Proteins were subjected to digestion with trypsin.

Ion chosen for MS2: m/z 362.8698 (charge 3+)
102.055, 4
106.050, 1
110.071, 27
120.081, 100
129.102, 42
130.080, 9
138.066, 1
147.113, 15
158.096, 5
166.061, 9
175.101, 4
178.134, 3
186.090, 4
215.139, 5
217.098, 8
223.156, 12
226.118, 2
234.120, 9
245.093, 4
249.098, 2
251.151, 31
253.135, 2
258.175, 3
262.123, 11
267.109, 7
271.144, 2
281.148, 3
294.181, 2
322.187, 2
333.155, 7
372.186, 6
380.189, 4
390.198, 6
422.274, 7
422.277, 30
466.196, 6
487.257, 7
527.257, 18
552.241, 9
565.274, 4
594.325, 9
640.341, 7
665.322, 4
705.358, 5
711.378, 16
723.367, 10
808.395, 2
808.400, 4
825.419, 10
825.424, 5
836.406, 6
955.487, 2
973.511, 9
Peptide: LHLEGDFKK (secure)
Formula: C50H79N13O14; Precursor error: +0.6 ppm; Share of listed intensity explained: 59%
Fragment assignments: 147.113 [y1+] | 422.277 [y3+] | 594.325 [y5+] | 723.367 [y6+] | 973.511 [y8+] | 487.257 [y8++] | 251.151 [b2+] | 665.322 [b6+] | 129.102 [y1-H2O+] | 705.358 [y6-H2O+] | 223.156 [a2+] | 102.055 [Imm-E] | 110.071 [Imm-H] | 120.081 [Imm-F]
Probable co-eluting peptide: IFNAIHENK (3+), giving 390.198 [y3+] | 527.257 [y4+] | 640.341 [y5+] | 711.378 [y6+] | 825.419 [y7+] | 825.424 [b7+]